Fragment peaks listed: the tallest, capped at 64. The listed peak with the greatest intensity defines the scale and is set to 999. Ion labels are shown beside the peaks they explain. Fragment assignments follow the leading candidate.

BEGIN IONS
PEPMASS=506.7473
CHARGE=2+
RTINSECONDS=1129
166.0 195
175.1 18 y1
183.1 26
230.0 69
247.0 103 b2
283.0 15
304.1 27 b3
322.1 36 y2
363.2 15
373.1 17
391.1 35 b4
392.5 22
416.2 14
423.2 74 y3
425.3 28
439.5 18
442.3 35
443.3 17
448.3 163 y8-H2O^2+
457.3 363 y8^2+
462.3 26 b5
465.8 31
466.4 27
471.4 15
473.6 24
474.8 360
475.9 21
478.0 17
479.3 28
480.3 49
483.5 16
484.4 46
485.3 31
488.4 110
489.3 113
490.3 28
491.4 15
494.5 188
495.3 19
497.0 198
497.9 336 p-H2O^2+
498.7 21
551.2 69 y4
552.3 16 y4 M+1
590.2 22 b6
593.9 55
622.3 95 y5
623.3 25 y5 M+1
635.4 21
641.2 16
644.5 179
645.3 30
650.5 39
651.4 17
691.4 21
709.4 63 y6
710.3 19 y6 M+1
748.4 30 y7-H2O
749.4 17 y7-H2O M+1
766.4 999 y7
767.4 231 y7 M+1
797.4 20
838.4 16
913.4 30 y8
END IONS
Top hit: VM(ox)GSAQTFR, almost certain
Theoretical neutral mass: 1011.4808 Da; Intensity explained: 56%; Backbone bonds with an ion: 8 of 8; Measured neutral mass: 1011.480 Da

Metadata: Enzyme used for proteolysis: trypsin. Run on LTQ Orbitrap Velos, fragmented with CID. Low-resolution MS/MS; allow 0.5 m/z on fragment masses.